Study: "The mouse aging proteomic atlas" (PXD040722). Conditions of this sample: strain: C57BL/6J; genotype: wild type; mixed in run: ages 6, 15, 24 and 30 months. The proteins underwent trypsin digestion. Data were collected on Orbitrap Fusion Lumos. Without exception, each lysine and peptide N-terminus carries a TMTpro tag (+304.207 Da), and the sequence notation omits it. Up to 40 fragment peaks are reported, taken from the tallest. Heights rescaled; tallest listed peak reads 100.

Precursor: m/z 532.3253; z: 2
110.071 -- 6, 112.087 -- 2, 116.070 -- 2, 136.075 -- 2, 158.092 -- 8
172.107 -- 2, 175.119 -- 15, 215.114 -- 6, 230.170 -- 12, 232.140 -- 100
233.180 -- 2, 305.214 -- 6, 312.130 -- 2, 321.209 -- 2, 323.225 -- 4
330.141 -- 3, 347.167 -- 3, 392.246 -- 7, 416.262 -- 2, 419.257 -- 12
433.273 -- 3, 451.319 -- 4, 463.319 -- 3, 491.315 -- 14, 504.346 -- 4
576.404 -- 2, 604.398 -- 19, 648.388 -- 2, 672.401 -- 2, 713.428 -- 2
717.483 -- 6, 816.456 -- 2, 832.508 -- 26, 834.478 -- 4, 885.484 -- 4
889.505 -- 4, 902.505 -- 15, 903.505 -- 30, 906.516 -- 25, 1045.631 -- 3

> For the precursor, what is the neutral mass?
1062.636 Da, which is the difference m/z − 1.00728 multiplied by 2.

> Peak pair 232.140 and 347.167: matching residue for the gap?
A gap of 115.027 fits aspartate (D), residue mass 115.027.

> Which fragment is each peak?
175.119 y1, 232.140 y2, 347.167 y3, 672.401 y6, 392.246 b1, 491.315 b2, 604.398 b3, 717.483 b4, 832.508 b5, 158.092 y1-NH3, 215.114 y2-NH3, 330.141 y3-NH3, 463.319 a2, 576.404 a3, 112.087 imm R-NH3, 305.214 whole tag

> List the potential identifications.
SVILDGR
Certainty: 99%
Other candidates: none

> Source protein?
Rho GTPase-activating protein 31 (Arhgap31, A6X8Z5), residues 1413 to 1419.

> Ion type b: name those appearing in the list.
b1, b2, b3, b4 and b5.